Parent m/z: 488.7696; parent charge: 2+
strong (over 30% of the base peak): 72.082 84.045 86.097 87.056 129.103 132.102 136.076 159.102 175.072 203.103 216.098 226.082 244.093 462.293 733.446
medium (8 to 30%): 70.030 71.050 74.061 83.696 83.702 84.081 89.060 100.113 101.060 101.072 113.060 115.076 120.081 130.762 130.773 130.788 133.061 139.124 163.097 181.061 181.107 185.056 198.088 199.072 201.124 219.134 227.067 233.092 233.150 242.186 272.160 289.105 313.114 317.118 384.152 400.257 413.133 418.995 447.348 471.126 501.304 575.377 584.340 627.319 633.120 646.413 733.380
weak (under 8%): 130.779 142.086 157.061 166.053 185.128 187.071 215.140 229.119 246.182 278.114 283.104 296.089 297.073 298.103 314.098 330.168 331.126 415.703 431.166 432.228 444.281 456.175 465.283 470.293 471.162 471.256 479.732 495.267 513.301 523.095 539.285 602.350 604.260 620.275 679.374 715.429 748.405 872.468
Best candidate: NESALKTTL
Match probability: 99%
Mods: none | Chemical formula: C41H73N11O16 | Calculated mass: 975.5237 Da | Precursor error: +1.0 ppm | Intensity explained: 39% | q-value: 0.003 | Protein match: Protein Daple (CCDC88C, Q9P219) | Protein positions: 964-972 | Precursor neutral mass: 975.525 Da
Fragment ions: 74.061 T immonium | 84.045 E-H2O immonium | 84.081 K-NH3 immonium | 86.097 L/I immonium | 87.056 a1+ | 132.102 y1+ | 215.140 y2-H2O+ | 216.098 a2+ | 226.082 b2-H2O+ | 227.067 b2-NH3+ | 233.150 y2+ | 244.093 b2+ | 272.160 SAL internal | 313.114 b3-H2O+ | 314.098 b3-NH3+ | 331.126 b3+ | 384.152 b4-H2O+ | 400.257 SALK internal | 444.281 y4-H2O+ | 462.293 y4+ | 575.377 y5+ | 646.413 y6+ | 715.429 y7-H2O+ | 733.446 y7+

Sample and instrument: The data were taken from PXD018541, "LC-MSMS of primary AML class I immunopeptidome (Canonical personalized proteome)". The material is from Homo sapiens. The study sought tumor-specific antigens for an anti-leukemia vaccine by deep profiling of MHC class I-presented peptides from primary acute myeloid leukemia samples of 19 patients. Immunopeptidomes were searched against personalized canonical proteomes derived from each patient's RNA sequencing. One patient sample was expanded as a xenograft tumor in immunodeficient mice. Experimental condition: material: leukemic blasts; clinical group: acute myeloid leukemia; extract: MHC class I peptides. There was no protease digestion in this experiment. Instrument: Q Exactive HF.